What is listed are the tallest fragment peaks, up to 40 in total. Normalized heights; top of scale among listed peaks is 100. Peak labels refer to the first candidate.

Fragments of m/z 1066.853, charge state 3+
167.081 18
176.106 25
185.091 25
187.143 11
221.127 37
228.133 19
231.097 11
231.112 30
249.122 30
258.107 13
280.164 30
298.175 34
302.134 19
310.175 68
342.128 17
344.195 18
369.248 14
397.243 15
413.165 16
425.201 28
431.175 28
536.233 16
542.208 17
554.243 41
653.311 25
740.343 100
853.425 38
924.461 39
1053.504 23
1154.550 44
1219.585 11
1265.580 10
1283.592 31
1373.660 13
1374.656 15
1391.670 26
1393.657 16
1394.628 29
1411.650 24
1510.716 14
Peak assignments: 310.175 is y2; 425.201 is y3; 554.243 is y4; 653.311 is y5; 740.343 is y6; 853.425 is y7; 924.461 is y8; 1053.504 is y9; 1154.550 is y10; 1283.592 is y11; 1411.650 is y12; 1510.716 is y13; 249.122 is b2; 1219.585 is b10; 1391.670 is b12; 536.233 is y4-H2O; 1265.580 is y11-H2O; 1394.628 is y12-NH3; 231.112 is b2-H2O; 344.195 is b3-H2O; 1373.660 is b12-H2O; 1374.656 is b12-NH3; 221.127 is a2; 167.081 is PS-H2O internal; 185.091 is PS internal; 228.133 is LN internal; 231.097 is ET internal; 258.107 is QE internal; 280.164 is PSL-H2O internal; 298.175 is PSL internal; 302.134 is ETA internal; 397.243 is PSLV internal; 431.175 is EETA internal
Candidates, best first:
#1 FTLNNDKKEETAPSLVQETEAISVEDYK (99%)
Modifications: none
Elemental formula: C139H220N34O52
Calculated monoisotopic mass: 3197.5616 Da
Source protein: Ribonucleoside-diphosphate reductase (Fjoh_0521, A5FMM0)
Position in protein: 751-778
Measured neutral mass: 3197.537 Da

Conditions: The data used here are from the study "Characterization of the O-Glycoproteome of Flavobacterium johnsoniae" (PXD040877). Sample source (organism): Flavobacterium johnsoniae UW101. Cleavage enzyme: trypsin. Tandem mass spectra were obtained on Orbitrap Fusion Lumos.